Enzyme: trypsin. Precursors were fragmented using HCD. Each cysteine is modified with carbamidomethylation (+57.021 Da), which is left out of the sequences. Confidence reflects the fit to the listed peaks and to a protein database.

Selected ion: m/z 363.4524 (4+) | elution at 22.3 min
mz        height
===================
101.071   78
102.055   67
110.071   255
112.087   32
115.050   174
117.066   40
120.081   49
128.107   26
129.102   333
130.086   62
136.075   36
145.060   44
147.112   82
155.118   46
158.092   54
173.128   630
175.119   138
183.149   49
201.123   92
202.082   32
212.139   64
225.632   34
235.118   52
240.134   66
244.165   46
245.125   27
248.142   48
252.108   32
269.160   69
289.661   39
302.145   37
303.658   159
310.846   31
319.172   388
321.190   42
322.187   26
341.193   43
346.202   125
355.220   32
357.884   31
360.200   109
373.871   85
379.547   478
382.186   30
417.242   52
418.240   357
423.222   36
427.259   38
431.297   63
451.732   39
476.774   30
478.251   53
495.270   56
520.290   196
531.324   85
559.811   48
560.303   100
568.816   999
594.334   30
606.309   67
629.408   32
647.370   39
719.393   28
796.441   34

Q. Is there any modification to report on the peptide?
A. No, nothing to report.

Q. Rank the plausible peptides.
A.
* GGSLPSRHQIVGSR 99%

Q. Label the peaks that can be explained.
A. {"y1+": 175.119, "y3+": 319.172, "y4+": 418.240, "y5+": 531.324, "y7+": 796.441, "y8++": 476.774, "y9++": 520.290, "y10++": 568.816, "y10+++": 379.547, "y11+++": 417.242, "b2+": 115.050, "b3+": 202.082, "y1-NH3+": 158.092, "y2-NH3+": 245.125, "y3-NH3+": 302.145, "y6-H2O++": 321.190, "y10-H2O++": 559.811, "y10-NH3++": 560.303, "b9-H2O++": 451.732, "int GS-CO": 117.066, "int GS": 145.060, "int SL-CO": 173.128, "int SL": 201.123, "int PSR": 341.193, "int PSRH": 478.251, "int PSRHQ": 606.309, "int PSRHQI": 719.393, "Imm-Q": 101.071, "Imm-H": 110.071, "Imm-R-NH3": 112.087}

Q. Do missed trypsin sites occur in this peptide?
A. Total missed: 1 (after R7).